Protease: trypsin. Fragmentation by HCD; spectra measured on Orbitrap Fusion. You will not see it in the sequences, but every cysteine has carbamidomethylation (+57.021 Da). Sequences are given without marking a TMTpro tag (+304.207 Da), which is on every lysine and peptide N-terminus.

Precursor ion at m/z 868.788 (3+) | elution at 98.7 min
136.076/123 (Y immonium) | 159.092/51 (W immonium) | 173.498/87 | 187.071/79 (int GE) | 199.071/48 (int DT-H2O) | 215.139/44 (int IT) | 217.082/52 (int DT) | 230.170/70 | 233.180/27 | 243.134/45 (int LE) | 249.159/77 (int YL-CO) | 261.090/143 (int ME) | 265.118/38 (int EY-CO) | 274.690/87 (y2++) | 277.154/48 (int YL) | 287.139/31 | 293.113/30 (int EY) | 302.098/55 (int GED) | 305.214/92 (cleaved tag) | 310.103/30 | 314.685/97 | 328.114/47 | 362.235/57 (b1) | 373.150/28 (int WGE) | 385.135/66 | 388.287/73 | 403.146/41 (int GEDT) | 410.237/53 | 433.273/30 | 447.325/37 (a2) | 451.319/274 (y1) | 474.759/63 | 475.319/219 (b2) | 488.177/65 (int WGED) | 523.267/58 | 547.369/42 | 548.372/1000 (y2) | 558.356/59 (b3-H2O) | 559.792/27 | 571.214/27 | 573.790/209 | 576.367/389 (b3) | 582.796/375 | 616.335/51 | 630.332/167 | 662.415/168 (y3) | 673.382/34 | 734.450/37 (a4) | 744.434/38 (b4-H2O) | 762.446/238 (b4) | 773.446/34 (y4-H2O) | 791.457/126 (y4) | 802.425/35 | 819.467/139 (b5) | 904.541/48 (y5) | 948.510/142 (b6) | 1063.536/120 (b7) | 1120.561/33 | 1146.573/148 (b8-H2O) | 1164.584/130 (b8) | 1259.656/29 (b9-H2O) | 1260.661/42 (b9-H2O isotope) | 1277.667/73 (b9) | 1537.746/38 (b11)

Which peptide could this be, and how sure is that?
GITWGEDTLMEYLENPK (99%)

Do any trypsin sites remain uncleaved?
None present.

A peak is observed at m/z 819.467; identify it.
At m/z 819.467 the ion is b5, which denotes the first 5 residues (GITWG), charge 1+.

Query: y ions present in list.
y1, y2, y3, y4 and y5.

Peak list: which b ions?
b1, b2, b3, b4, b5, b6, b7, b8, b9 and b11.